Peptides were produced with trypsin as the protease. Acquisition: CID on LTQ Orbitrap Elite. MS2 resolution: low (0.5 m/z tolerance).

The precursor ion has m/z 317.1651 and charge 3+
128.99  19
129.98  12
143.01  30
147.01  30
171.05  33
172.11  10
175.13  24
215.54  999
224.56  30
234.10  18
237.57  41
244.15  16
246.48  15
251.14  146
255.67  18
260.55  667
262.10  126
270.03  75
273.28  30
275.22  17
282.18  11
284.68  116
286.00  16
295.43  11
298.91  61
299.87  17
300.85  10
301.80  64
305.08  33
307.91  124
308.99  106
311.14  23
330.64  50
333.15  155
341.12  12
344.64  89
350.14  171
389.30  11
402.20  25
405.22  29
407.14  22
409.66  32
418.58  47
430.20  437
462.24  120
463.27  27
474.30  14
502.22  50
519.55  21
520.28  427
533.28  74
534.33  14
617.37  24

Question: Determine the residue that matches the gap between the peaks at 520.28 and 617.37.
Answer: The residue mass of proline (P) is 97.05, which matches the gap of 97.09.

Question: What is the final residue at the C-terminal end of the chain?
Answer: Residue: lysine (K).

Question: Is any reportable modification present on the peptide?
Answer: None.

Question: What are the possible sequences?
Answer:
#1 IHPGDPADK (90%)

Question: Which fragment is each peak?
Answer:
y1: 147.01
y2: 262.10
y3: 333.15
y4: 430.20
y4 2+: 215.54
y5 2+: 273.28
y6 2+: 301.80
y7 2+: 350.14
y8 2+: 418.58
b2: 251.14
b4: 405.22
b5: 520.28
b5 2+: 260.55
b6: 617.37
b7 2+: 344.64
b8 2+: 402.20
b5-H2O: 502.22

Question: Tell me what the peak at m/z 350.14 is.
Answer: The peak at m/z 350.14 is y7 2+: the last 7 residues (PGDPADK), charge 2+.

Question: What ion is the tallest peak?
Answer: m/z 215.54, ion y4 2+, the last 4 residues (PADK), charge 2+.

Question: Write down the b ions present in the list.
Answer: b2, b4, b5, b6, b7 and b8.